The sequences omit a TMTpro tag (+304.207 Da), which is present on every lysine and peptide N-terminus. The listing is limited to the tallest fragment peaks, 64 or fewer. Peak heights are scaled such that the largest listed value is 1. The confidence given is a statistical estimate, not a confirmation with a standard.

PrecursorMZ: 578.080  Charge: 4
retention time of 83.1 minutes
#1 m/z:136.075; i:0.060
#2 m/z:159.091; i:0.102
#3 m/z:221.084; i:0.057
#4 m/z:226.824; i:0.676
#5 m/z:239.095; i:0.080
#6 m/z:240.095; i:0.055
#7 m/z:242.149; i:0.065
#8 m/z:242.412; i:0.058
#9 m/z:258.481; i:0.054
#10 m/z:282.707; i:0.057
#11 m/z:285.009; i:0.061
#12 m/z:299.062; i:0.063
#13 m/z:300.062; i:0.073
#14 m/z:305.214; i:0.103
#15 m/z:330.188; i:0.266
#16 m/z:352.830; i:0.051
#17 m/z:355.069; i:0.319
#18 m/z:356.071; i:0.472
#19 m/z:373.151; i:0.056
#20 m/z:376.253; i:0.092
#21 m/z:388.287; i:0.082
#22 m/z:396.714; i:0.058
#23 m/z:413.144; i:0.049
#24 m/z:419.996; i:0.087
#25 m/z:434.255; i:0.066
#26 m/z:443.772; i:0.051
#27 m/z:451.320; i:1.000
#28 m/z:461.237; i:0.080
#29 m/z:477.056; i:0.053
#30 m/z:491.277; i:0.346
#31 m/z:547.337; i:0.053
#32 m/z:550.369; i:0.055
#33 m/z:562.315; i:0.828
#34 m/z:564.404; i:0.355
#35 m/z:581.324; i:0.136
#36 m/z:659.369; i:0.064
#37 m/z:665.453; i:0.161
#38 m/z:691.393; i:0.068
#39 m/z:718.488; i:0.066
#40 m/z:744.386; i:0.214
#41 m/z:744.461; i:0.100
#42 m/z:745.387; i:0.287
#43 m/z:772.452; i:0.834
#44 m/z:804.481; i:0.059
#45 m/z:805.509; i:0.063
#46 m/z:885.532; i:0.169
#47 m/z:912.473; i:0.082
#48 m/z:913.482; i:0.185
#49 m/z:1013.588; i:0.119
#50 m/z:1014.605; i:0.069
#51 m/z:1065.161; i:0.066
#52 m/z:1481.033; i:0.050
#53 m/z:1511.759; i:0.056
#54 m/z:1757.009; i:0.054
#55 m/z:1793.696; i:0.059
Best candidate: ADAPLIQWDATSATLK [0.99]
PTMs: only the fixed ones
Formula: C92[13C]14H171N21[15N]4O31
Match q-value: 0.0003
Neutral mass: 2308.291 Da
Order not shown by the fragments: W8-A13
Fragment annotation: y_1 (451.32); y_2 (564.40); y_2++ (282.71); y_3 (665.45); b_1 (376.25); b_2 (491.28); b_3 (562.32); b_4 (659.37); b_5 (772.45); b_6 (885.53); b_7 (1013.59); y_4-H2O (718.49); y_5-H2O (805.51); a_5 (744.46); internal-IQ (242.15); internal-WDA (373.15); Imm-W (159.09); intact tag (305.21)

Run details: The protease used was trypsin. Run on Orbitrap Fusion Lumos.